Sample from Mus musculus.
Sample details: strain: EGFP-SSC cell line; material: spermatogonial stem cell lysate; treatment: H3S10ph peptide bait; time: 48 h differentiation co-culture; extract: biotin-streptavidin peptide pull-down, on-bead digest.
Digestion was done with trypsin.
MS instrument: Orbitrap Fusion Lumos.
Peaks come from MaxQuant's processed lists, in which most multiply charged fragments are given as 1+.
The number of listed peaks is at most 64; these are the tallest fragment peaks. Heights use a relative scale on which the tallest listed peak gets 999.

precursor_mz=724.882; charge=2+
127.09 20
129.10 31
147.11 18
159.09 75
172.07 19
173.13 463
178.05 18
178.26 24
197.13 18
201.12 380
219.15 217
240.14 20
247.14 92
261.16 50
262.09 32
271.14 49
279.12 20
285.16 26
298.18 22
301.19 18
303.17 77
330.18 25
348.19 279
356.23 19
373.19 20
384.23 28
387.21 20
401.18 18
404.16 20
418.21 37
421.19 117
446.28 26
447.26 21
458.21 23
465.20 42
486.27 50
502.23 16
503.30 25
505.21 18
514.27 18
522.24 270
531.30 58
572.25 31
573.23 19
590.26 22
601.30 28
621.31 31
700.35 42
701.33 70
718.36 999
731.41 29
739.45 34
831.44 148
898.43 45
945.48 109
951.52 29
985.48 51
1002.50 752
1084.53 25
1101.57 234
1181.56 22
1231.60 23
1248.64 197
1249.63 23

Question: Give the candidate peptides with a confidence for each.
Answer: TVFVGNLPVTC[+57.0215]NK
Match probability: 99%

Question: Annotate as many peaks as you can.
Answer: 129.10 -> y1-H2O, 147.11 -> y1, 172.07 -> int(GN), 173.13 -> a2, 197.13 -> int(PV), 201.12 -> b2, 219.15 -> int(VF-CO), 247.14 -> int(VF), 261.16 -> y2, 262.09 -> int(TC[+57.0215]), 271.14 -> int(VGN), 285.16 -> int(GNL), 298.18 -> int(PVT), 330.18 -> b3-H2O, 348.19 -> b3, 384.23 -> int(VGNL), 404.16 -> y3-NH3, 418.21 -> int(FVGN), 421.19 -> y3, 447.26 -> b4, 458.21 -> int(PVTC[+57.0215]), 486.27 -> b5-H2O, 505.21 -> y4-NH3, 522.24 -> y4, 572.25 -> int(PVTC[+57.0215]N), 601.30 -> b6-NH3, 621.31 -> y5, 700.35 -> y6-H2O, 701.33 -> y6-NH3, 718.36 -> y6, 731.41 -> b7, 831.44 -> y7, 945.48 -> y8, 985.48 -> y9-NH3, 1002.50 -> y9, 1101.57 -> y10, 1248.64 -> y11

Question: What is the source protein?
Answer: RNA-binding protein 34 (Rbm34, Q8C5L7), residues 190 to 202 (not unique: other genes encoding it, 1).